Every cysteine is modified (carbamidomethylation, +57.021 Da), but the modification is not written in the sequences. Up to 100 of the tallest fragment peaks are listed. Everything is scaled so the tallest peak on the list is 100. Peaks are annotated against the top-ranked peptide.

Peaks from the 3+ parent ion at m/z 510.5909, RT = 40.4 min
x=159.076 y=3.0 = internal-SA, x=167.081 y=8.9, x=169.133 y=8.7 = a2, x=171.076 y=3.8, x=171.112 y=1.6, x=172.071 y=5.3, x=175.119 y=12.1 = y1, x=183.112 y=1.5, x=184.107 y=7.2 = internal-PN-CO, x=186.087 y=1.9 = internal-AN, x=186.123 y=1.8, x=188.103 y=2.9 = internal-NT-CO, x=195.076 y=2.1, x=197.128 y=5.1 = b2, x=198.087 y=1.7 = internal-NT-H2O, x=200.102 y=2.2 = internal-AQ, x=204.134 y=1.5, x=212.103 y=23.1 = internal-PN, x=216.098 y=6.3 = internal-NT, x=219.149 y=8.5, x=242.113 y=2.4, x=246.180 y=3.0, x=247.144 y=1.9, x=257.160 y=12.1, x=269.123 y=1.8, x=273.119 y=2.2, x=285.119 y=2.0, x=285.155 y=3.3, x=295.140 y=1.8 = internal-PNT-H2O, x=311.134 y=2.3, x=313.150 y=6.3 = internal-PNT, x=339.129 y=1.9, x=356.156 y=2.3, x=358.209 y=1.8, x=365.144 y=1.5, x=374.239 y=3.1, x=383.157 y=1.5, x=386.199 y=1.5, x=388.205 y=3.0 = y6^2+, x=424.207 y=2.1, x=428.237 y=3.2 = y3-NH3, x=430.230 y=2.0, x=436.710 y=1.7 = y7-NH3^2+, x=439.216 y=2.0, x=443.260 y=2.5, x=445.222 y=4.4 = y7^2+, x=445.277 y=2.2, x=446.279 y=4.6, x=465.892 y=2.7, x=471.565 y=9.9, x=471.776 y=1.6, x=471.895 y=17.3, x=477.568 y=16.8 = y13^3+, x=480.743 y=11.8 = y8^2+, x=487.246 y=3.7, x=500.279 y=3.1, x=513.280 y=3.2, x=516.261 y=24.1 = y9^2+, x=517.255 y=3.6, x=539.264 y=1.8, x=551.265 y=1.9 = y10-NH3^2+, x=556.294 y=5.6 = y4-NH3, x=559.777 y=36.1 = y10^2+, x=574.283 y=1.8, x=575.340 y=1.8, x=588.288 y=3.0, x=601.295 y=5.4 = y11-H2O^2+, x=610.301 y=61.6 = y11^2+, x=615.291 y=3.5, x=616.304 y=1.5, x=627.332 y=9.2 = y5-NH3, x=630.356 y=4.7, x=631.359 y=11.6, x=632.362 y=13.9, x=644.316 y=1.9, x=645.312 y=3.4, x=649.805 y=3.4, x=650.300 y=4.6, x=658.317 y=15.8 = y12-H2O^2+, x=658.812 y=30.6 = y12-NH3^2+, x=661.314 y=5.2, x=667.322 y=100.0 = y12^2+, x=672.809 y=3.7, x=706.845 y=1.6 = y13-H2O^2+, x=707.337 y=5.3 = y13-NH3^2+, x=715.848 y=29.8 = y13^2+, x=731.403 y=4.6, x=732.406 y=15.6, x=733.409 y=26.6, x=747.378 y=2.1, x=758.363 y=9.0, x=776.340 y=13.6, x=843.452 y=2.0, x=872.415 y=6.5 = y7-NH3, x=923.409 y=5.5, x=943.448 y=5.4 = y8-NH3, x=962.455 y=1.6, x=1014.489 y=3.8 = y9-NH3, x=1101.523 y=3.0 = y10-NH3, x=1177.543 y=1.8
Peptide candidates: {"VPNTSAANMAQNRR": "confident, 99%"}
Molecular formula: C60H104N24O21S
Monoisotopic mass: 1528.7529 Da
Mass error: -1.3 ppm
Backbone bonds with an ion: 9 of 13
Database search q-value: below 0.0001
Protein: OmpA family protein (SPOA0004, Q5LLK5)
Position in protein: 160-173
Organism: Ruegeria pomeroyi
Observed mass: 1528.751 Da
Order not fixed by the main ion series: M9-R13

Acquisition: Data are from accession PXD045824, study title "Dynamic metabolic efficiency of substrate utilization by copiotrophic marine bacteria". The study's record names Alteromonas macleodii and Ruegeria pomeroyi DSS-3. Conditions of this sample: strain: DSS-3; material: cells; medium: acetate. Peptides were generated by digestion with trypsin. Mass spectrometer used: Orbitrap Fusion.